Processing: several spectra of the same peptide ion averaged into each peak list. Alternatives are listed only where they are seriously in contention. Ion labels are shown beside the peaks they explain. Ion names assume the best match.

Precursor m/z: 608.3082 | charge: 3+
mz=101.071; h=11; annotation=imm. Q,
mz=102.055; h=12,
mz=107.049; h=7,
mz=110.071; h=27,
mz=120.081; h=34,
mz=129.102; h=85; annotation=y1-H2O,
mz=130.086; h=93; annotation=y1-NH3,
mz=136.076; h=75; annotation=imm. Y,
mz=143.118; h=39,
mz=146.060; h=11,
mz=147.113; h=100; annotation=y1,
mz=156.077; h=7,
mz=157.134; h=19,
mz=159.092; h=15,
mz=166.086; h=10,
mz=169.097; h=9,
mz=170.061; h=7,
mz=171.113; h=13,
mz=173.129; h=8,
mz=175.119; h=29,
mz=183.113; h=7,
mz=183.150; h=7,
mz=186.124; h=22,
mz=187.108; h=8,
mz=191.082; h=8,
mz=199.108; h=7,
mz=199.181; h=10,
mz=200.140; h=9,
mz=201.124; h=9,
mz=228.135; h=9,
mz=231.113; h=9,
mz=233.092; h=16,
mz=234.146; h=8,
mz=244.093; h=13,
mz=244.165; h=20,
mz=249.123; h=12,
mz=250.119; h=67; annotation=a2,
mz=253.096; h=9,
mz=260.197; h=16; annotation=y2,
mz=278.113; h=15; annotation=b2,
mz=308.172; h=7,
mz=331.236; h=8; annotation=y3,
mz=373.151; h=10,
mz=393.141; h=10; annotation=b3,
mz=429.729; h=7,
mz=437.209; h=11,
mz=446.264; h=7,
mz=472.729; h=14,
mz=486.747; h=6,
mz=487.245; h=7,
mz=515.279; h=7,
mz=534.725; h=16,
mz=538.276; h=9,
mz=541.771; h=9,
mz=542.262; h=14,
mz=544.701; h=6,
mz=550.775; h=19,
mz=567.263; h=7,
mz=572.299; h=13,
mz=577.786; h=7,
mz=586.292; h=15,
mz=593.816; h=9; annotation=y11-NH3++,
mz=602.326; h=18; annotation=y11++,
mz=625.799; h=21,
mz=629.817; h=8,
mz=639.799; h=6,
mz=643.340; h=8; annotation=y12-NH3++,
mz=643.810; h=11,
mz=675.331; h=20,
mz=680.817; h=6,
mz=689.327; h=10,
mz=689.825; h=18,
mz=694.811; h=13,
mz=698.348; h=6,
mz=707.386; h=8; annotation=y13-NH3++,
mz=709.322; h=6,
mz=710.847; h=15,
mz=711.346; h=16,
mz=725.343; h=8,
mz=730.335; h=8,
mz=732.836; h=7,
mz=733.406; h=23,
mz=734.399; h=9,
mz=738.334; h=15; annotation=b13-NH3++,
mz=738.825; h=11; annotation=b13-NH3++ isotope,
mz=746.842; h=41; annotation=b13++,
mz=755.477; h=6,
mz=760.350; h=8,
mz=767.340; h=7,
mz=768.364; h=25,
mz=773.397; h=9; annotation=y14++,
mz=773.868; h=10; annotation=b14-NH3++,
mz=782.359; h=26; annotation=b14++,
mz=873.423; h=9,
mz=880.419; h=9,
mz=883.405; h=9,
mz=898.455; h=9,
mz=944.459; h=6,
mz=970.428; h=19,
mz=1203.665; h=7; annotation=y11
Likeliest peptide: NYDQVPANKPIVDAIK + a potassium ion in place of a proton (+37.956 Da) (site open)
Confidence: 90%
Next best: none
Taxon: Escherichia coli

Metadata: Sample: Escherichia coli. The data were collected using HCD fragmentation.